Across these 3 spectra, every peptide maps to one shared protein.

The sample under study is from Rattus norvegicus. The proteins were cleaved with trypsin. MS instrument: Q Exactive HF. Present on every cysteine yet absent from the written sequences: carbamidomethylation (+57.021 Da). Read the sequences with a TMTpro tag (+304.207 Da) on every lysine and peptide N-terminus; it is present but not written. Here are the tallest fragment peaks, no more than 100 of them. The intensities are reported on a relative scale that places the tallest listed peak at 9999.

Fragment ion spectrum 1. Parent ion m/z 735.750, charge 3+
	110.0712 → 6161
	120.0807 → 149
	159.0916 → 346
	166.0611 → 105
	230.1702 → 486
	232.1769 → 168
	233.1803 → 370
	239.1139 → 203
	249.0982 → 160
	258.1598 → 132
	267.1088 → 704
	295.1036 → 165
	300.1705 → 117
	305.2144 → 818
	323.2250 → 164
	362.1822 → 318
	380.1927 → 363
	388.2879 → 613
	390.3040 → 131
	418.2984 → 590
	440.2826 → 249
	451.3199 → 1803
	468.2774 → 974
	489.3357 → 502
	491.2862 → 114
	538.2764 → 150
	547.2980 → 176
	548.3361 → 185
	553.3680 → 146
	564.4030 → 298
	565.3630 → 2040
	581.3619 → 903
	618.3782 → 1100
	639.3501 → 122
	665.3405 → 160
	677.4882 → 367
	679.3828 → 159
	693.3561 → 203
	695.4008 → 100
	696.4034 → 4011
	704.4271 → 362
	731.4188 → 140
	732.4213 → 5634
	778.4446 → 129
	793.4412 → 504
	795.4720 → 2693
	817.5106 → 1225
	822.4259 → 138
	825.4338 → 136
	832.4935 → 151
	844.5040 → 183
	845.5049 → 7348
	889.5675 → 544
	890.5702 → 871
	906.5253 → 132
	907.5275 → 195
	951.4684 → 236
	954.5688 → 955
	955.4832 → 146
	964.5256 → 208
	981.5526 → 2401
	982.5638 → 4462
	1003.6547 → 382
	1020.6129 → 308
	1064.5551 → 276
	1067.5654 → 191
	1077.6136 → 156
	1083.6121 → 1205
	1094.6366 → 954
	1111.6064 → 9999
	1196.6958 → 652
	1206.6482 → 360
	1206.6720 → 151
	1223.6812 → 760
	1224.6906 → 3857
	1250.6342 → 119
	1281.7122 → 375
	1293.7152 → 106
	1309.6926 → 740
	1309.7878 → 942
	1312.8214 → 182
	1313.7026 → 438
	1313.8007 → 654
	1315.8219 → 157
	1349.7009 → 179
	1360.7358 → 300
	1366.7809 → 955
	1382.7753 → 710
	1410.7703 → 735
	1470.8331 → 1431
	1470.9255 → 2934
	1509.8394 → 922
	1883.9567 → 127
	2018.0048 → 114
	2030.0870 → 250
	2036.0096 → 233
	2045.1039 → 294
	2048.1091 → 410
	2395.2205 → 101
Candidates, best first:
#1 LAENIHELWVMNK (0.99)
Matched peaks:
immonium H	110.0712
immonium W	159.0916
int. HE-CO	239.1139
int. HE-H2O	249.0982
int. HE	267.1088
int. LW	300.1705
intact tag	305.2144
int. IHE-H2O	362.1822
int. IHE	380.1927
a1	390.3040
b1	418.2984
y1	451.3199
b2	489.3357
b7-H2O(2+)	547.2980
y2-NH3	548.3361
y2	565.3630
b3	618.3782
y3-NH3	679.3828
y3	696.4034
a4	704.4271
b4	732.4213
y4-NH3	778.4446
y4	795.4720
a5	817.5106
b5	845.5049
a6	954.5688
y5-NH3	964.5256
y5	981.5526
b6	982.5638
y6-NH3	1077.6136
a7	1083.6121
y6	1094.6366
b7	1111.6064
a8	1196.6958
y7-NH3	1206.6482
b8-H2O	1206.6720
y7	1223.6812
b8	1224.6906
y8	1360.7358
a9	1382.7753
b9	1410.7703
b10	1509.8394

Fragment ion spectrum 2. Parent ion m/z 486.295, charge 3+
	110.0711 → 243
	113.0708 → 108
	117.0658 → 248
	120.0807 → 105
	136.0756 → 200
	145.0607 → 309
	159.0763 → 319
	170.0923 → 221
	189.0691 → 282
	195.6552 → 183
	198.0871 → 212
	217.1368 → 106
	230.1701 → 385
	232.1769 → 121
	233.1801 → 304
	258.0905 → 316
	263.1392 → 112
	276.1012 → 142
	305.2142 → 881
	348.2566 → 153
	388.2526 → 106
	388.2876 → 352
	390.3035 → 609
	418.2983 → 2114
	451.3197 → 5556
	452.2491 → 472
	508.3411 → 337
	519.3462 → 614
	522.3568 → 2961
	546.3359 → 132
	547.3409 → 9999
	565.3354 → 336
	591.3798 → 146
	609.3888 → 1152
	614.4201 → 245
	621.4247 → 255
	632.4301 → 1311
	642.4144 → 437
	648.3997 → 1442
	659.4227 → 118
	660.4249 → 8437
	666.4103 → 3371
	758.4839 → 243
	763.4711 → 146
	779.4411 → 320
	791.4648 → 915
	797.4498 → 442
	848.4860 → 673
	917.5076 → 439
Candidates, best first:
#1 IEIMGSAK (0.99)
Matched peaks:
int. GS-CO	117.0658
int. GS	145.0607
int. SA	159.0763
int. MG	189.0691
int. MGS-H2O	258.0905
int. MGS	276.1012
intact tag	305.2142
a1	390.3035
b1	418.2983
y1	451.3197
a2	519.3462
y2	522.3568
b2	547.3409
y3-H2O	591.3798
y3	609.3888
a3	632.4301
b3-H2O	642.4144
y4-H2O	648.3997
b3	660.4249
y4	666.4103
a4	763.4711
y5-H2O	779.4411
b4	791.4648
y5	797.4498
b5	848.4860
b6-H2O	917.5076

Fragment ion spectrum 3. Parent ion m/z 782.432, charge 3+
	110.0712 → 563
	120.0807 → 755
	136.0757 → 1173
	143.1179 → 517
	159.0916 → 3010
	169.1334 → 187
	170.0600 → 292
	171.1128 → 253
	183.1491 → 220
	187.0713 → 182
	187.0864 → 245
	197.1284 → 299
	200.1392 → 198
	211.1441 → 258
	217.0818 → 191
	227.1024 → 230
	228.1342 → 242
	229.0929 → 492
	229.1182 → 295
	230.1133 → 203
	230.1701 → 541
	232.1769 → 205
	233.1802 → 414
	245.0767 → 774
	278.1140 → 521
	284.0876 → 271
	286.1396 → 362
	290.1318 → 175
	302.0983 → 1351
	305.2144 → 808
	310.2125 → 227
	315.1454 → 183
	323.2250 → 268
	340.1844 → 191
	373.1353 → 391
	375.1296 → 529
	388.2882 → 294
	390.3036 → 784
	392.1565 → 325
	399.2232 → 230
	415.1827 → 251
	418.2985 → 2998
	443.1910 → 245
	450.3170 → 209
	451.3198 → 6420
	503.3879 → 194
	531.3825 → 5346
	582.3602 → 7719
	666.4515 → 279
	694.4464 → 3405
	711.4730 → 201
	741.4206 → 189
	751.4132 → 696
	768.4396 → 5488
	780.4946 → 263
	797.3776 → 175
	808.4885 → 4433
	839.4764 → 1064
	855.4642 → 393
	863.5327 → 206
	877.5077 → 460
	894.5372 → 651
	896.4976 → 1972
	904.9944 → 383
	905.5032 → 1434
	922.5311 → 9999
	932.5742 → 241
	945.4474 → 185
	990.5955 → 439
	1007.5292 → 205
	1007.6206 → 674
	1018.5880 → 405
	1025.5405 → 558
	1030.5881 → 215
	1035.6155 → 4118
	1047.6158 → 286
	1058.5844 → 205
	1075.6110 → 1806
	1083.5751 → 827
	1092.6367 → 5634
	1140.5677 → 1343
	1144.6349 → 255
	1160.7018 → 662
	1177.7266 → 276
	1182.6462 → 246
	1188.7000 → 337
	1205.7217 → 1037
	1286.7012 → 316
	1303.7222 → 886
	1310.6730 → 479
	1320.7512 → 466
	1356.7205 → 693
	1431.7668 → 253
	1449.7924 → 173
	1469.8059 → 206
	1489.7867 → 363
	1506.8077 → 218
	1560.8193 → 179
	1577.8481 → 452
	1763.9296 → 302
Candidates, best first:
#1 IIYNNLGIDEGAWMK (0.99)
Matched peaks:
immonium Y	136.0757
int. LG-CO	143.1179
immonium W	159.0916
int. LG	171.1128
int. EG	187.0713
int. NL-CO	200.1392
int. DE-CO	217.0818
int. NL	228.1342
int. NN	229.0929
int. ID	229.1182
int. DE	245.0767
int. YN	278.1140
int. DEG-H2O	284.0876
int. GID	286.1396
int. DEG	302.0983
intact tag	305.2144
int. GAW	315.1454
int. DEGA	373.1353
a1	390.3036
int. YNN	392.1565
int. LGID	399.2232
int. GIDE	415.1827
b1	418.2985
y1	451.3198
a2	503.3879
b2	531.3825
y2	582.3602
a3	666.4515
b3	694.4464
y3-NH3	751.4132
y3	768.4396
a4	780.4946
b4	808.4885
y4	839.4764
a5	894.5372
y5	896.4976
b5-NH3	905.5032
b5	922.5311
y6-H2O	1007.5292
a6	1007.6206
b6-NH3	1018.5880
y6	1025.5405
b6	1035.6155
b7-NH3	1075.6110
b7	1092.6367
y7	1140.5677
a8	1177.7266
b8-NH3	1188.7000
b8	1205.7217
b9-NH3	1303.7222
y9	1310.6730
b9	1320.7512
b10	1449.7924
b11-NH3	1489.7867
b11	1506.8077
b12-NH3	1560.8193
b12	1577.8481
b13	1763.9296

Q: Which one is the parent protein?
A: Ryanodine receptor 2 (Ryr2, B0LPN4).